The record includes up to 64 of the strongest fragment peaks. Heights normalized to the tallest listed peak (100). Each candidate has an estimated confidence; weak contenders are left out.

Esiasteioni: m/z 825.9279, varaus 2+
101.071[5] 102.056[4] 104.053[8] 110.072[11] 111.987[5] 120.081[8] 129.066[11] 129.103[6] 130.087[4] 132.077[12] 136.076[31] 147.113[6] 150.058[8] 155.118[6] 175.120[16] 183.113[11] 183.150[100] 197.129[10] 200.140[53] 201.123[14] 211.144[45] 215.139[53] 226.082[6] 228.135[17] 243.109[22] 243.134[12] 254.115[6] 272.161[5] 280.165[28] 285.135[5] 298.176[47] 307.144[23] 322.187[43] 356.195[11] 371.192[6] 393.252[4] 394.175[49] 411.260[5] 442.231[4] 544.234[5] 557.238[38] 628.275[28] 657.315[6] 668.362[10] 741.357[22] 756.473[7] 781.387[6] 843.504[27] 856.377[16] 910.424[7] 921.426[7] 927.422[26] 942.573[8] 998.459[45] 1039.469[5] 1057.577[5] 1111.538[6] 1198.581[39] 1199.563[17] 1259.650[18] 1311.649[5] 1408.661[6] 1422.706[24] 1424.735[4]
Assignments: y1 +K = 147.113, y2 +C(cam) = 307.144, y3 +S = 394.175, y4 +Y = 557.238, y5 +A = 628.275, y6 +I = 741.357, y7 +D = 856.377, y8 +A = 927.422, y9 +A = 998.459, y10 +L = 1111.538, y11 +S = 1198.581, y12 +L = 1311.649, b2 +EI = 243.134, y1-H2O = 129.103, y1-NH3 = 130.087, a1 = 102.056, a2 = 215.139, int SLA = 272.161, int PLS-H2O = 280.165, int PLS = 298.176, int LAAD = 371.192, int IPLS = 411.260, imm. Y = 136.076
Ranking:
- EIPLSLAADIAYSC(cam)K (99%)
Modifications: carbamidomethylation on C14 | Mass error: +4.7 ppm | Explained intensity: 46% | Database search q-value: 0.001 | Protein match: Dentilisin component prcA like protein (prcA, S5ZVT0) | Residues: 414-428 | Measured neutral mass: 1649.841 Da | Cleavage: one end was not made by the enzyme

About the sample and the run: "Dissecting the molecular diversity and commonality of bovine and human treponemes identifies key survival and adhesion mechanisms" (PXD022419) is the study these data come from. The sample: organism: Treponema pedis; material: cell pellet. enzyme=trypsin. Run on Q Exactive.